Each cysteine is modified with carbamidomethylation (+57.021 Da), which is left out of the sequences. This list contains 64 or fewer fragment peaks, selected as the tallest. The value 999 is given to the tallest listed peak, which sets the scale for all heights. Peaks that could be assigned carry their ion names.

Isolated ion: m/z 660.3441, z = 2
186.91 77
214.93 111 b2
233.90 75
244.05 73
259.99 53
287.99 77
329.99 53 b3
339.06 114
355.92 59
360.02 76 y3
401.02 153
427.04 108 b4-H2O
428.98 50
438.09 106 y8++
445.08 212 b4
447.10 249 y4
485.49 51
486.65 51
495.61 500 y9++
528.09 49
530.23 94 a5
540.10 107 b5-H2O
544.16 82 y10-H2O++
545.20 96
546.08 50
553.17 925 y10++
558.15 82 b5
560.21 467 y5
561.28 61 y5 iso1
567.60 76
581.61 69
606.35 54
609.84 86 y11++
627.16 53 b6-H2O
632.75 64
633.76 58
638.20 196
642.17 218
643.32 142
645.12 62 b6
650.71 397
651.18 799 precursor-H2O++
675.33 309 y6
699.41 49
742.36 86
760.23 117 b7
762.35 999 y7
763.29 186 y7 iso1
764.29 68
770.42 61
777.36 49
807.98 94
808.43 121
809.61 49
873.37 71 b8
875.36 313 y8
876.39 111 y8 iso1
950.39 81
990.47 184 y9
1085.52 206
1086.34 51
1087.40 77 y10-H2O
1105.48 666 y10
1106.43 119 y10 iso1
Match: TLDDLSDLSGKR
ID confidence: 0.50
Next best: TIDDLSDLSGKR (confidence 0.50)
Measured neutral mass: 1318.674 Da

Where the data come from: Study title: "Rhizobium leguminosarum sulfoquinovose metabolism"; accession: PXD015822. Sample: Rhizobium cf. leguminosarum. Sample details: material: whole cell lysate; treatment: sulfoquinovose. The proteins had been digested by trypsin. Precursors were fragmented using CID; instrument: LTQ Orbitrap Elite. Fragment masses are of low resolution, good to about 0.5 m/z.